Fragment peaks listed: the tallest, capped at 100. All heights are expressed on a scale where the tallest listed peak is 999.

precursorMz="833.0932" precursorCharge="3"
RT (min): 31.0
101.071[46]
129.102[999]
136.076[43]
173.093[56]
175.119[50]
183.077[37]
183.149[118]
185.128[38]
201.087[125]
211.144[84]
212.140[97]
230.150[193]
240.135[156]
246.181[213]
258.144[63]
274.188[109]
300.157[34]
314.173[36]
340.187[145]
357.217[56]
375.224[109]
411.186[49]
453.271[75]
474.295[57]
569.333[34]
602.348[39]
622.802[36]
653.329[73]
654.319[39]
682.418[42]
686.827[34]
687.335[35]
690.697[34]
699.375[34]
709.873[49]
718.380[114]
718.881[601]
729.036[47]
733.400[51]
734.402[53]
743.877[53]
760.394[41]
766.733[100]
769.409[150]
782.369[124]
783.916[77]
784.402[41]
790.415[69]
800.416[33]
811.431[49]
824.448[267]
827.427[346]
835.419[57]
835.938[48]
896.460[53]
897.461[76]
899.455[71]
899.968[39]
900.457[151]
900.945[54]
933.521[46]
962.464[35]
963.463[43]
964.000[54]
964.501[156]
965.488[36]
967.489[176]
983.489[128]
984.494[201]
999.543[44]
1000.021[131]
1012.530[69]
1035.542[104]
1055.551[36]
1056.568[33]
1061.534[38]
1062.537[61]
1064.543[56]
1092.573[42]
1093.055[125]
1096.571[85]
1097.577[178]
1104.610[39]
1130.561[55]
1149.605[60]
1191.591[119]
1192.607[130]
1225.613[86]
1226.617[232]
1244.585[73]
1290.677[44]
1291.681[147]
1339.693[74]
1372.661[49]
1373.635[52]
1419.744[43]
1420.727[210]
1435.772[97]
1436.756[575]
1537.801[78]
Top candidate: EALDAAKEAIIQNYGKEYSEVR
ID confidence: firm, 99%
Mods: none; Molecular formula: C109H173N29O38; Calculated monoisotopic mass: 2496.2496 Da; Mass error: +3.3 ppm; Bond coverage: 15 of 21; Source protein: DNA topoisomerase 1 (topA, F0RCB6); Species: Cellulophaga lytica; Precursor neutral mass: 2496.258 Da; Order not fixed by the main ion series: E1-A2, D4-A6, G15-K16, Y18-E20
Peaks accounted for: 175.119 -> y1, 274.188 -> y2, 653.329 -> y5, 782.369 -> y6, 967.489 -> y8, 1130.561 -> y9, 1244.585 -> y10, 622.802 -> y10++, 1372.661 -> y11, 686.827 -> y11++, 835.419 -> y14++, 899.968 -> y15++, 964.000 -> y16++, 201.087 -> b2, 314.173 -> b3, 699.375 -> b7, 899.455 -> b9, 1012.530 -> b10, 183.077 -> b2-H2O, 411.186 -> b4-H2O, 173.093 -> a2, 827.427 -> precursor-NH3+++, 101.071 -> immonium Q, 136.076 -> immonium Y, 687.335 -> y11++ isotope
Likely also present: KTPLELSYMQVEKV, 2+, precursor 832.95. Ions: 230.150 -> b2, 246.181 -> y2, 375.224 -> y3, 474.295 -> y4, 569.333 -> b5, 682.418 -> b6, 896.460 -> y7, 983.489 -> y8, 1096.571 -> y9, 1225.613 -> y10, 1290.677 -> b11

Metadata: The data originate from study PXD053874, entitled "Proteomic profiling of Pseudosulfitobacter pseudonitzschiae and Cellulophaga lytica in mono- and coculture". Species listed for the study: Cellulophaga lytica and Pseudosulfitobacter pseudonitzschiae. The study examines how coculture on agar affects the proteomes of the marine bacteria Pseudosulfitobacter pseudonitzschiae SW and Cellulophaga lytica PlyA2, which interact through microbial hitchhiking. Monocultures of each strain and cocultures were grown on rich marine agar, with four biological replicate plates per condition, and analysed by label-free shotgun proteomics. Sample details: material: cells from agar colonies; medium: RMAR agar (1.2% agar). Digestion: trypsin. These are HCD spectra acquired on Orbitrap Exploris 480.